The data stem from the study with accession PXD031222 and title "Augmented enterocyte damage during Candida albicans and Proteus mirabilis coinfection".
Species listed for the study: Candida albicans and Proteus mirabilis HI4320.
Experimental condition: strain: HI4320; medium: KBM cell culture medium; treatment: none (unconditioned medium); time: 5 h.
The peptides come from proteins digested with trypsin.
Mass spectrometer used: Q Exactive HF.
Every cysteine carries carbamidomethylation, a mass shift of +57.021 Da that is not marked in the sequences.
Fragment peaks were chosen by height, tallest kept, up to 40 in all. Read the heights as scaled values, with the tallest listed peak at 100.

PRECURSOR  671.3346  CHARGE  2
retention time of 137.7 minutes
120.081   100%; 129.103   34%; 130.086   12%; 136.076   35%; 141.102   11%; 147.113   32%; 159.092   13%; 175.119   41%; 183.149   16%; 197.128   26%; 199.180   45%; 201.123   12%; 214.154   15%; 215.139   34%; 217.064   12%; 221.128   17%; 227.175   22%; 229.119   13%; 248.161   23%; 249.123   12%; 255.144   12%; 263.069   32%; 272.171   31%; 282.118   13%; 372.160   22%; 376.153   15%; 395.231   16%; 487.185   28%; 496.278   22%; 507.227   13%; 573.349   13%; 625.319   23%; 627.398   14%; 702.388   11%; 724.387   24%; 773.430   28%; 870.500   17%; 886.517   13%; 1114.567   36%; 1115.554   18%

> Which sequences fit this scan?
1. ELM(+15.99)DLVETFTK (near certain)

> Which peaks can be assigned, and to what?
120.08 -> imm F, 129.10 -> y1-18, 130.09 -> y1-17, 147.11 -> y1, 215.14 -> a2, 248.16 -> y2, 372.16 -> b3-18, 376.15 -> int LM(+15.99)D, 395.23 -> y3, 487.19 -> b4-18, 496.28 -> y4, 625.32 -> y5, 724.39 -> y6

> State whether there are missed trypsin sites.
Missed cleavages: none.